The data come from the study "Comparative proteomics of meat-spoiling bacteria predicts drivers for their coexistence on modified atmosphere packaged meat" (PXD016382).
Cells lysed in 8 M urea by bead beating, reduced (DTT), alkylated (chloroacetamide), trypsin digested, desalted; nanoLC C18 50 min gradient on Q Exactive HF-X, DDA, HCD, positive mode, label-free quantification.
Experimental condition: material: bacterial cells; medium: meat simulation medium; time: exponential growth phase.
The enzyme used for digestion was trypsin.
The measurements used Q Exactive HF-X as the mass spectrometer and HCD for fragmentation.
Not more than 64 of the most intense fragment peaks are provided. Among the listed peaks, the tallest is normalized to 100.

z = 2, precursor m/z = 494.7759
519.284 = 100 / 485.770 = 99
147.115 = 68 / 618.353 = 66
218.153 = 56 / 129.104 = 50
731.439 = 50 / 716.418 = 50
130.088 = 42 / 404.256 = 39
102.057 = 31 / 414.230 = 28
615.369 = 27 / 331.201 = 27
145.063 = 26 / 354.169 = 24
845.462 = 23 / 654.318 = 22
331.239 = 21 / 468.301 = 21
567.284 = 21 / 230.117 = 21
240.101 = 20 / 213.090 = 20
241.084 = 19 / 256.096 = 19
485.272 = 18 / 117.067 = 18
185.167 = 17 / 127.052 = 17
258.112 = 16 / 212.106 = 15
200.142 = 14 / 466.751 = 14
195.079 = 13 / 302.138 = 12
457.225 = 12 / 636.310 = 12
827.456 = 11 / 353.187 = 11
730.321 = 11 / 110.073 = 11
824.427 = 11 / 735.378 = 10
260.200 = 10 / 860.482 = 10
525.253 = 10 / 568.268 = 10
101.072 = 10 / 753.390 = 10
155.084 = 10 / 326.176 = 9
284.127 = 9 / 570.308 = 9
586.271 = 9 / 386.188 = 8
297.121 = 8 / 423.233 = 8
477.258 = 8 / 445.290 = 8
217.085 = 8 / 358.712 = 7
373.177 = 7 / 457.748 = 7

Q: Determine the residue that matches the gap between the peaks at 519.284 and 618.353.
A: Gap of 99.069 observed, consistent with residue mass 99.068 for valine (V).

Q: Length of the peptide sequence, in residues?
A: Residues: 9.

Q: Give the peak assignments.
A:
519.284 → y(5)
485.770 → parent-H2O(2+)
147.115 → y(1)
618.353 → y(6)
218.153 → y(2)
129.104 → y(1)-H2O
731.439 → y(7)
130.088 → y(1)-NH3
404.256 → y(4)
102.057 → E immonium
354.169 → b(3)-NH3
654.318 → b(6)-H2O
567.284 → b(5)-H2O
230.117 → a(2)
240.101 → b(2)-H2O
241.084 → b(2)-NH3
258.112 → b(2)
200.142 → y(2)-H2O
302.138 → int VDS
353.187 → b(3)-H2O
824.427 → b(8)-H2O
860.482 → y(8)
568.268 → b(5)-NH3
101.072 → a(1)
753.390 → b(7)-H2O
284.127 → int VDS-H2O
373.177 → int DSVA

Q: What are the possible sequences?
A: QELVDSVAK (prob. 99%)

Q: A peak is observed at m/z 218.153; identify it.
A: The peak at m/z 218.153 is y(2): the last 2 residues (AK), charge 1+.